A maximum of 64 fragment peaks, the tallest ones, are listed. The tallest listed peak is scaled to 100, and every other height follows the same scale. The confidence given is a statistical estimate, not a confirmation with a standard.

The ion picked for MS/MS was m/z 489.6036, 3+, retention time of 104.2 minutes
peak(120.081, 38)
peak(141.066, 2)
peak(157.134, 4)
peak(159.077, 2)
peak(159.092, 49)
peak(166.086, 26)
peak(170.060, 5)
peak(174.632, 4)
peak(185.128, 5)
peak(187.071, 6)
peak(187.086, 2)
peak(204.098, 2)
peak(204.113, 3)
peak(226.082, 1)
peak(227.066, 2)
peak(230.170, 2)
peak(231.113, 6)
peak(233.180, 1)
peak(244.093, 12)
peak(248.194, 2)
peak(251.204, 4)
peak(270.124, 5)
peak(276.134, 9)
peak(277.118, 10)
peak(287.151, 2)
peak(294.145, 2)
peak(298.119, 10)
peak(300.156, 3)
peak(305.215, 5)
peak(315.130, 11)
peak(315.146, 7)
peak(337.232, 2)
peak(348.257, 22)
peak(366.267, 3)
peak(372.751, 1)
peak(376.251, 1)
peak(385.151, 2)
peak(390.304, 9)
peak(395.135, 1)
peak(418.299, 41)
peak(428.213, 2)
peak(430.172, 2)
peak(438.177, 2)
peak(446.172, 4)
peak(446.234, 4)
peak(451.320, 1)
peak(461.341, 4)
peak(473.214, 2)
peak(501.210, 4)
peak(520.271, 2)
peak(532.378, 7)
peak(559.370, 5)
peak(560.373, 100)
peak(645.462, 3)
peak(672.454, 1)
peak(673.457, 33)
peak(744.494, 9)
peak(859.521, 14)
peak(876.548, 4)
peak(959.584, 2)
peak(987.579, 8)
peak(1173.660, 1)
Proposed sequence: (tmtpro)-LAALADQWQF
Assignment confidence: very strong, 99%
Alternative assignments: none
Mods: a TMTpro tag on the N-terminus
Molecular formula: C63[13C]7H104N14[15N]2O18
Calculated monoisotopic mass: 1465.7890 Da
Bond coverage: 8 of 9
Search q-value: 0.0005
Measured neutral mass: 1465.789 Da
Cleavage: one end was not made by the enzyme
Assigned peaks:
immonium F	120.081
internal-AL-CO	157.134
internal-AD-CO	159.077
immonium W	159.092
y1	166.086
internal-AL	185.128
internal-AD	187.071
internal-DQ	244.093
y2-H2O	276.134
y2-NH3	277.118
internal-QW-CO	287.151
y2	294.145
internal-LAD	300.156
intact tag	305.215
internal-ADQ	315.130
internal-QW	315.146
a1	390.304
b1	418.299
internal-LADQ	428.213
internal-DQW	430.172
a2	461.341
internal-ADQW	501.210
a3	532.378
b3	560.373
a4	645.462
b4	673.457
b5	744.494
b6	859.521
a7	959.584
b7	987.579
b8	1173.660

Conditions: This sample is of Rattus norvegicus origin. Proteolytic enzyme: trypsin. Instrument of acquisition: Q Exactive HF.